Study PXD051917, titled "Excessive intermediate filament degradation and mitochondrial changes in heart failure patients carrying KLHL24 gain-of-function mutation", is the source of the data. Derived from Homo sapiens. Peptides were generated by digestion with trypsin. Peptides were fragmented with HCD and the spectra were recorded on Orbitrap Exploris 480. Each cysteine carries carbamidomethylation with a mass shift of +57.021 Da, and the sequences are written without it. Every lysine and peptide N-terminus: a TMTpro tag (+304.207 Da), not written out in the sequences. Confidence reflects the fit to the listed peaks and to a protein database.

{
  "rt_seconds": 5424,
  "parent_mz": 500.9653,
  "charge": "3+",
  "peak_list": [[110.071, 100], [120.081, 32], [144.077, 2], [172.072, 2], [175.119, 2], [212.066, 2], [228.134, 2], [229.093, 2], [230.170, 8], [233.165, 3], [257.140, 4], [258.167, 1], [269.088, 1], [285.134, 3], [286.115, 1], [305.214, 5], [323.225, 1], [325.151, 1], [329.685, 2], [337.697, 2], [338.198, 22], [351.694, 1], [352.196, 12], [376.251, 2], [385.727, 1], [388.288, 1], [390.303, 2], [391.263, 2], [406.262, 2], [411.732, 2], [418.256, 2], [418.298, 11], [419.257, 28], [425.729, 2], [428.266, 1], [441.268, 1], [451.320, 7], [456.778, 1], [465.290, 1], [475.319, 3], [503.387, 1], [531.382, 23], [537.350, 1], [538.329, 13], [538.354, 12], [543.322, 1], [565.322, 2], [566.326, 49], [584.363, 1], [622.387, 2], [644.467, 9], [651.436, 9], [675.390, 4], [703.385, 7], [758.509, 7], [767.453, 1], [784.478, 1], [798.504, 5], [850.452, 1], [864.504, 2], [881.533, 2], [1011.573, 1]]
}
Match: NFHFLSK
Confidence: 0.99
Also possible: none
Mods: only the fixed ones
Monoisotopic mass: 1499.8746 Da
Precursor error: -0.3 ppm
Explained intensity: 68%
Cleavages seen: 6 of 6
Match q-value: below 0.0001
Protein match: Trans-2,3-enoyl-CoA reductase-like (TECRL, Q5HYJ1)
Residues: 32-38
Organism: Homo sapiens
Precursor neutral mass: 1499.874 Da
Residues whose order the peaks leave open: none
Annotation: 110.071 -> immonium H | 566.326 -> b2+ | 120.081 -> immonium F | 419.257 -> b1+ | 538.329 -> a2+ | 352.196 -> b3++ | 538.354 -> y2+ | 651.436 -> y3+ | 451.320 -> y1+ | 703.385 -> b3+ | 305.214 -> cleaved tag | 798.504 -> y4+ | 675.390 -> a3+ | 257.140 -> internal FH-CO | 285.134 -> internal FH | 391.263 -> a1+ | 425.729 -> b4++ | 850.452 -> b4+